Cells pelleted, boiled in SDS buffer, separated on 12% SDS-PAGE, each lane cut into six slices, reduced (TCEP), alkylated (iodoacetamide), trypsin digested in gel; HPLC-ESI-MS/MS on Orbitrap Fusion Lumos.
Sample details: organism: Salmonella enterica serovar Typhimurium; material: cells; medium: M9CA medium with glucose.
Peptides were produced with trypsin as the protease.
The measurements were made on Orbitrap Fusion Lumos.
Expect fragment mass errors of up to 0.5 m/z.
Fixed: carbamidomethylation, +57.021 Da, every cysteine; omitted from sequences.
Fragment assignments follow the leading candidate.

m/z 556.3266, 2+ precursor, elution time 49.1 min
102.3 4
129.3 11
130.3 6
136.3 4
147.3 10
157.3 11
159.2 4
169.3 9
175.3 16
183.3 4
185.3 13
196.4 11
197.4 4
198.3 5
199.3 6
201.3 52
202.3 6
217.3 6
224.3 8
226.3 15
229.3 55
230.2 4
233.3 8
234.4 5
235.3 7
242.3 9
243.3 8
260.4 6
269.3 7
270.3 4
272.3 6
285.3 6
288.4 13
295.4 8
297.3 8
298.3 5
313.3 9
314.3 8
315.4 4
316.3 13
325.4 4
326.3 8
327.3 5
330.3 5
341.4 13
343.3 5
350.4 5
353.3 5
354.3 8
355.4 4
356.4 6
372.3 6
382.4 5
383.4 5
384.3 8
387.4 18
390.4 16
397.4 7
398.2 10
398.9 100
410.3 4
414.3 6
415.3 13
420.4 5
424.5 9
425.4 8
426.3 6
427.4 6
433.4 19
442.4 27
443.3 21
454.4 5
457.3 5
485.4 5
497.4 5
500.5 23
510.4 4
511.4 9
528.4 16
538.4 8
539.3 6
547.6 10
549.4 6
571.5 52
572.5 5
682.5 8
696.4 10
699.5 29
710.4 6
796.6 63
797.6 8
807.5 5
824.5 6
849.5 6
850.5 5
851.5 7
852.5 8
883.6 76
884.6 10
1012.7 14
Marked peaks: y7++ = 398.9; y8+ = 883.6; y7+ = 796.6; b2+ = 229.3; a2+ = 201.3; y5+ = 571.5; y6+ = 699.5; y8++ = 442.4; y4+ = 500.5; y3+ = 387.4; y1+ = 175.3; y9+ = 1012.7; b3+ = 316.3; y2+ = 288.4; y1-H2O+ = 157.3; prec-H2O++ = 547.6; y8+ M+1 = 884.6; y6-NH3+ = 682.5; y7+ M+1 = 797.6; b8+ = 824.5; b8-NH3+ = 807.5; y5+ M+1 = 572.5
Proposed sequence: VESPQAIVIR
Confidence: 99%
Modified residues: none; Chemical formula: C49H86N14O15; Theoretical neutral mass: 1110.6397 Da; Matched intensity: 52%; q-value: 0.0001; Precursor neutral mass: 1110.639 Da; Residues the ladder does not order: none